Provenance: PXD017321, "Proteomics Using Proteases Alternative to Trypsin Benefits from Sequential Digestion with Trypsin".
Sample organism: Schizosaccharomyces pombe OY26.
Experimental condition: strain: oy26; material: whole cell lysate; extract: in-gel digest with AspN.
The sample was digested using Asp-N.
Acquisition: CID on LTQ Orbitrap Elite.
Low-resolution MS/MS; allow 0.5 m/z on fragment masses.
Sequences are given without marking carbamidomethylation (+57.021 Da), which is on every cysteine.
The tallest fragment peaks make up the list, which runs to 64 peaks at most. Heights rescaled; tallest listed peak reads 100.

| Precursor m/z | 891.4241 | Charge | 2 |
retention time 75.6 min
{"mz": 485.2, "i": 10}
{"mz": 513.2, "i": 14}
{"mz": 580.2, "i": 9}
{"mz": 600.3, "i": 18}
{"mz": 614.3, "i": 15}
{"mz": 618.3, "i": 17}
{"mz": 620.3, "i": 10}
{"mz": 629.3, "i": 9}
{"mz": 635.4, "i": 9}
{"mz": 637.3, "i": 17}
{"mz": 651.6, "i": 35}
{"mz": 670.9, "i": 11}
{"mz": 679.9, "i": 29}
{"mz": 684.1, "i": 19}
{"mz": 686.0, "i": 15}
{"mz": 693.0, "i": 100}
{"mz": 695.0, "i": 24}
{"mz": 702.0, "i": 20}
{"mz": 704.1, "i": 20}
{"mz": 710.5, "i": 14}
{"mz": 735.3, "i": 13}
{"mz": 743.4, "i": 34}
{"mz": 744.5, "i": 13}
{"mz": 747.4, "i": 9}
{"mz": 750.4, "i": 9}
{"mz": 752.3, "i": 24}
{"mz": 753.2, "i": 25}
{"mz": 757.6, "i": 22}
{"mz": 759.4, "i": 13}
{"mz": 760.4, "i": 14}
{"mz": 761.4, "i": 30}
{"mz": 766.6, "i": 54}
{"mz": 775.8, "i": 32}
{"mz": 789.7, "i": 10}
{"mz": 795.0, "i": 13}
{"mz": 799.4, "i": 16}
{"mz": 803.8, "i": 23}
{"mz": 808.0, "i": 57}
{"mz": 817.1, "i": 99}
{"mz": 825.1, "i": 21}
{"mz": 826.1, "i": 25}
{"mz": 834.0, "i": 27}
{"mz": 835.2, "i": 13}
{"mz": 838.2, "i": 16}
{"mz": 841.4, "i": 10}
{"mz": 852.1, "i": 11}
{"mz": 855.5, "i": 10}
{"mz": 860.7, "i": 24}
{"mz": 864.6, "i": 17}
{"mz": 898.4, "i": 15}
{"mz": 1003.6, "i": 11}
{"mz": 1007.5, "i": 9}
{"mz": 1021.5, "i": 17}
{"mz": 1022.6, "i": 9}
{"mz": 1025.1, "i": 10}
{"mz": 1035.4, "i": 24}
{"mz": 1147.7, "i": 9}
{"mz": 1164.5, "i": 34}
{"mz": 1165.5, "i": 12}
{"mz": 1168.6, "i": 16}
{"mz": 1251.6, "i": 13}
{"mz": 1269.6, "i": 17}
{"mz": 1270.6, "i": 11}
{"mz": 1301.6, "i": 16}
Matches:
1. DFLHTFHHEHTFTI [0.99]
Modified residues: none
Formula: C84H112N22O22
Calculated mass: 1780.8322 Da
Matched intensity: 34%
Protein match: Probable asparagine synthetase [glutamine-hydrolyzing] (asn1, P78753)
Order not fixed by the main ion series: F2-L3, T11-F12, T13-I14
Peak annotations: a4 = 485.2, b4 = 513.2, y5-H2O = 600.3, b5 = 614.3, y5 = 618.3, y10++ = 635.4, b10++ = 651.6, y11++ = 704.1, b6-H2O = 743.4, b6-H2O isotope = 744.5, y6 = 747.4, b6 = 761.4, b12++ = 775.8, y13++ = 834.0, b7 = 898.4, y8 = 1021.5, y8 isotope = 1022.6, b8 = 1035.4, b9 = 1164.5, b9 isotope = 1165.5, y9 = 1168.6, y10 = 1269.6, y10 isotope = 1270.6, b10 = 1301.6